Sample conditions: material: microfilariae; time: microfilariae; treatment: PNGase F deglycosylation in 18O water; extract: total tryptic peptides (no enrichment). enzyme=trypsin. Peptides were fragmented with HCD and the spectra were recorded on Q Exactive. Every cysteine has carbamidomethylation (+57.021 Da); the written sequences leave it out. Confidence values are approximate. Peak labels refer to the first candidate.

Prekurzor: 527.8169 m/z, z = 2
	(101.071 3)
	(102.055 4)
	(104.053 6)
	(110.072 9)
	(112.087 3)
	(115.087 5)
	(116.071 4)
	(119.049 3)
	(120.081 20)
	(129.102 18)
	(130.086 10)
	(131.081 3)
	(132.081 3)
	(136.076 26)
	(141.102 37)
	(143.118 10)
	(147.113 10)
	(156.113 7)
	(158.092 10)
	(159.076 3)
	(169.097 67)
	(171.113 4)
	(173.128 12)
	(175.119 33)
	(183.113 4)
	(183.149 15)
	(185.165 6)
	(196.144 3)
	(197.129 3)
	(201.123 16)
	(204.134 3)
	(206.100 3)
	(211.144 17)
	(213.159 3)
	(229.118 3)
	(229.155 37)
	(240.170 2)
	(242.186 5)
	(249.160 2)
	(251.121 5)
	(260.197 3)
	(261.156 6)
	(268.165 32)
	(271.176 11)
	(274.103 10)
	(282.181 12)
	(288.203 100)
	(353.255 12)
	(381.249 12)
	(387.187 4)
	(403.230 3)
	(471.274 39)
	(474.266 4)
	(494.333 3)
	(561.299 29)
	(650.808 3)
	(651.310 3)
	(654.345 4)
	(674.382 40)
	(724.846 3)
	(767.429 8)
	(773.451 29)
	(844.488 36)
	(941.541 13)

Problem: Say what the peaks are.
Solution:
175.119 y1+
288.203 y2+
403.230 y3+
474.266 y4+
561.299 y5+
674.382 y6+
773.451 y7+
844.488 y8+
941.541 y9+
471.274 y9++
211.144 b2+
282.181 b3+
381.249 b4+
494.333 b5+
767.429 b8+
158.092 y1-NH3+
271.176 y2-NH3+
183.149 a2+
353.255 a4+
131.081 int. SA-CO
141.102 int. PA-CO
143.118 int. AV-CO
159.076 int. SA
169.097 int. PA
171.113 int. AV
173.128 int. IS-CO
183.113 int. IS-H2O
185.165 int. VI-CO
201.123 int. IS
213.159 int. VI
229.118 int. DL
268.165 int. PAV
274.103 int. SAD
387.187 int. ISAD
112.087 imm. R-NH3

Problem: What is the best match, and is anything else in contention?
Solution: IPAVISADLR (prob. 99%)

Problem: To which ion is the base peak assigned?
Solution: The peak at m/z 288.203 belongs to y2+, i.e. the last 2 residues (LR), charge 1+.

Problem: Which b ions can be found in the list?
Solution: b2, b3, b4, b5 and b8.

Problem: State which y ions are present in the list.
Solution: y1, y2, y3, y4, y5, y6, y7, y8 and y9.